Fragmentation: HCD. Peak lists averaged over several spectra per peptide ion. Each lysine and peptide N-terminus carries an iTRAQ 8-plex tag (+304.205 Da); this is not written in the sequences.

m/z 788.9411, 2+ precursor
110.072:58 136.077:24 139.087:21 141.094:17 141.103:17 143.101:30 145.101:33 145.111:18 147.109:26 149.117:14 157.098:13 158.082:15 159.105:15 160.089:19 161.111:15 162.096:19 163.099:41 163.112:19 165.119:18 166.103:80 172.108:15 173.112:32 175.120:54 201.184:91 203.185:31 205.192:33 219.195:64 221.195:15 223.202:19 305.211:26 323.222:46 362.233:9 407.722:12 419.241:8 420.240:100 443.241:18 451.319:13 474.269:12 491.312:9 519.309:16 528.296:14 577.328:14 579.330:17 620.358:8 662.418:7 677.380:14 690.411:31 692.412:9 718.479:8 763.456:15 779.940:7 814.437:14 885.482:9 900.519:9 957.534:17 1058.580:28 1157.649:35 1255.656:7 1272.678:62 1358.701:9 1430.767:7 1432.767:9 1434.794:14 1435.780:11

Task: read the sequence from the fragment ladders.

The neutral mass calculated from the precursor m/z 788.9411 and charge 2+ is 1575.868 Da.

y ions: C-terminus first, starting mass water plus a proton (19.018):
y1 175.120: +156.102 = R
y? 579.330: +404.210 = a stretch of undetermined residues
y? 692.412: +113.082 = L/I
y? 763.456: +71.044 = A
y? 900.519: +137.063 = H
y? 957.534: +57.015 = G
y? 1058.580: +101.046 = T
y? 1157.649: +99.069 = V
From the final y ion to the whole peptide (MH+): 419.23 = D with the terminal +304.21

For the b series, read from the N-terminus and start from a proton (1.007):
b1 420.240: +419.233 = D with the terminal +304.21
b2 519.309: +99.069 = V
b3 620.358: +101.049 = T
b4 677.380: +57.022 = G
b5 814.437: +137.057 = H
b6 885.482: +71.045 = A

Together the steps give DVTGHAL<gap 404.210>R, with each open stretch written as its mass. Mass does not tell L from I, so L stands for either.

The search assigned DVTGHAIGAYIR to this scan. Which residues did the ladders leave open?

Gap 404.210 -> GAYI (404.206)
The peptide's calculated mass is 1575.868 Da.

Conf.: 0.99
Annotation: y1 (175.120); y5 (579.330); y6 (692.412); y7 (763.456); y8 (900.519); y9 (957.534); y10 (1058.580); y11 (1157.649); b1 (420.240); b2 (519.309); b3 (620.358); b4 (677.380); b5 (814.437); b6 (885.482); b6(2+) (443.241); b8(2+) (528.296); a2 (491.312); precursor-H2O(2+) (779.940); imm. H (110.072); imm. Y (136.077); intact tag (305.211)